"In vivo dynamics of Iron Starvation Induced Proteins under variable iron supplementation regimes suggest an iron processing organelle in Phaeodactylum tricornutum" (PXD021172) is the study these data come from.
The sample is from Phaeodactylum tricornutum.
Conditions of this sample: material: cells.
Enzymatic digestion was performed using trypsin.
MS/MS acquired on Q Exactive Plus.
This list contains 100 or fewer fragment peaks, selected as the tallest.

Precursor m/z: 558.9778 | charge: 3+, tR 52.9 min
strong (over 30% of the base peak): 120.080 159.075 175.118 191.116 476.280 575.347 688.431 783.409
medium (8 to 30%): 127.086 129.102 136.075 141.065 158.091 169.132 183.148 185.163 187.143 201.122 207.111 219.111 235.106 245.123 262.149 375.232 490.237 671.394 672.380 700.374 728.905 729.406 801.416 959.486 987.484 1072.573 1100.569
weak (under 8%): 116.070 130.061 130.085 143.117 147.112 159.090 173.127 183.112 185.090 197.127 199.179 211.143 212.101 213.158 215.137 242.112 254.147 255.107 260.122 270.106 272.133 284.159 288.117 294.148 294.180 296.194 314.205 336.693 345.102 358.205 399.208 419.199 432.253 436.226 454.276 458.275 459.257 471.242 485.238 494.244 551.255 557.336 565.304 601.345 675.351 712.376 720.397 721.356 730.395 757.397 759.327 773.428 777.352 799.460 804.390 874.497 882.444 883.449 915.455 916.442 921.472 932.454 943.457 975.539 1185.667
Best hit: AFDRPITE[+57.0215]LVTLSR
Match probability: 90%
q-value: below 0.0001
Protein: Uncharacterized protein (PHATRDRAFT_44488, B7FUA4)
Protein positions: 298-311
Observed mass: 1673.912 Da
Identified fragments:
| m/z | ion |
|---|---|
| 175.118 | y1 |
| 262.149 | y2 |
| 375.232 | y3 |
| 476.280 | y4 |
| 575.347 | y5 |
| 688.431 | y6 |
| 874.497 | y7 |
| 975.539 | y8 |
| 1185.667 | y10 |
| 671.394 | y11^2 |
| 728.905 | y12^2 |
| 219.111 | b2 |
| 490.237 | b4 |
| 294.148 | b5^2 |
| 700.374 | b6 |
| 801.416 | b7 |
| 987.484 | b8 |
| 494.244 | b8^2 |
| 1100.569 | b9 |
| 158.091 | y1-17 |
| 245.123 | y2-17 |
| 358.205 | y3-17 |
| 459.257 | y4-17 |
| 557.336 | y5-18 |
| 720.397 | y12-17^2 |
| 783.409 | b7-18 |
| 485.238 | b8-18^2 |
| 191.116 | a2 |
| 672.380 | a6 |
| 773.428 | a7 |
| 959.486 | a8 |
| 1072.573 | a9 |
| 173.127 | internal VT-28 |
| 183.112 | internal VT-18 |
| 183.148 | internal PI-28 |
| 185.163 | internal LV-28 |
| 187.143 | internal IT-28 |
| 197.127 | internal IT-18 |
| 201.122 | internal VT |
| 211.143 | internal PI |
| 213.158 | internal LV |
| 215.137 | internal IT |
| 260.122 | internal TE[+57.0215]-28 |
| 270.106 | internal TE[+57.0215]-18 |
| 272.133 | internal DR |
| 288.117 | internal TE[+57.0215] |
| 296.194 | internal LVT-18 |
| 314.205 | internal LVT |
| 419.199 | internal FDR |
| 120.080 | imm(F) |
| 729.406 | y12^2 isotope |